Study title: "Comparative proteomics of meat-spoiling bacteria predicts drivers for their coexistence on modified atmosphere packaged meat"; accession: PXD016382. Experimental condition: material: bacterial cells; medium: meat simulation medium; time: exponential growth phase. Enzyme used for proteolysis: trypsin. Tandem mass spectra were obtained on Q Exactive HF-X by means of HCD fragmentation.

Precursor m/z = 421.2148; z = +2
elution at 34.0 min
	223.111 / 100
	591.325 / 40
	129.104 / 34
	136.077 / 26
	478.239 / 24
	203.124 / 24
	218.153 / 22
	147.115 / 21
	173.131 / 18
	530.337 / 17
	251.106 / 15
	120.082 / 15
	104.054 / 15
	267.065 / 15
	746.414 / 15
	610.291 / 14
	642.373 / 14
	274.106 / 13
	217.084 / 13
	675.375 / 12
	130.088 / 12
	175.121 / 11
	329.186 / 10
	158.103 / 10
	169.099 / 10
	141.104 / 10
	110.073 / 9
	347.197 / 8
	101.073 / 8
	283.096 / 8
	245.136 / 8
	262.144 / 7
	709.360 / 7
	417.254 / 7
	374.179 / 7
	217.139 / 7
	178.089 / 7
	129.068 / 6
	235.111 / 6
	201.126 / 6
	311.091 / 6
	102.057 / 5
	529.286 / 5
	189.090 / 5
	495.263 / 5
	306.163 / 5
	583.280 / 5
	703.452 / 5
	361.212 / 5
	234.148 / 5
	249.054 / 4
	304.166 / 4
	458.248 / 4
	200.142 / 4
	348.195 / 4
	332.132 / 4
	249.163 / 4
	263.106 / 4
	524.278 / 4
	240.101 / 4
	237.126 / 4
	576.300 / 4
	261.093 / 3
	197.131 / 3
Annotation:
- 147.115: y1 +K
- 218.153: y2 +A
- 347.197: y3 +E
- 478.239: y4 +M
- 591.325: y5 +I
- 251.106: b2 +SY
- 129.104: y1-18
- 130.088: y1-17
- 200.142: y2-18
- 201.126: y2-17
- 329.186: y3-18
- 223.111: a2
- 217.139: IM-28 internal
- 245.136: IM internal
- 261.093: ME internal
- 332.132: MEA internal
- 374.179: IME internal
- 102.057: imm. E
- 104.054: imm. M
- 136.077: imm. Y
Candidate sequences: {"SYIMEAK": "very strong"}
Mass error: +11.8 ppm
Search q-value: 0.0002
Precursor neutral mass: 840.415 Da
Likely co-fragmented peptide: MVDFNSK (2+), giving y2 234.148, y3 348.195, y4 495.263, y5 610.291, y6 709.360